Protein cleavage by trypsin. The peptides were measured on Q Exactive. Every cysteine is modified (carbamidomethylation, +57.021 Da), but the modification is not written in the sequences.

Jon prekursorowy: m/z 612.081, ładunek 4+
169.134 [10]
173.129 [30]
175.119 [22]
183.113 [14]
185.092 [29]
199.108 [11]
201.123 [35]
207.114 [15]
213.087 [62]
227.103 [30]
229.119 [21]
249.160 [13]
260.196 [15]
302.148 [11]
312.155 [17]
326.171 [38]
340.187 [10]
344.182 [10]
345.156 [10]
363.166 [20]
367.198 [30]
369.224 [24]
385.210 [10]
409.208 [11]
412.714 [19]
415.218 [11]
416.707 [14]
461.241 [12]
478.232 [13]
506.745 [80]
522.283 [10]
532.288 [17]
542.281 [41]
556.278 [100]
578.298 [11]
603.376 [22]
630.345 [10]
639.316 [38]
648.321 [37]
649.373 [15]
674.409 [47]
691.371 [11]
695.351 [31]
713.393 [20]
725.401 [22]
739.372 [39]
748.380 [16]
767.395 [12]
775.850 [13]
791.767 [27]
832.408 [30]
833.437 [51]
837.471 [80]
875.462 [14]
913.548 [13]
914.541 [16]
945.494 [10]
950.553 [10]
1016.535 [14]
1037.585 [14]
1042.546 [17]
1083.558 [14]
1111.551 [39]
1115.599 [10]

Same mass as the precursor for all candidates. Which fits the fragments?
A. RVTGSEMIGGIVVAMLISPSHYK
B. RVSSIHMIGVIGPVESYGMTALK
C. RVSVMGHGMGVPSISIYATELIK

Answer C: RVSVMGHGMGVPSISIYATELIK. Count the b and y ions that match: 1 for A, 1 for B and 15 for C.

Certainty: high
Assignments: y2 = 260.196, int. TEL-H2O = 326.171, int. TEL = 344.182, int. GMGV = 345.156, int. PSIS = 385.210, b8++ = 412.714, int. ATEL = 415.218, b9++ = 478.232, b10++ = 506.745, b11++ = 556.278, y5 = 603.376, b6 = 630.345, b13-H2O++ = 639.316, b13++ = 648.321, y6 = 674.409, b15-H2O++ = 739.372, b15++ = 748.380, b7 = 767.395, y7 = 837.471, y8 = 950.553, y9 = 1037.585, a11 = 1083.558, b11 = 1111.551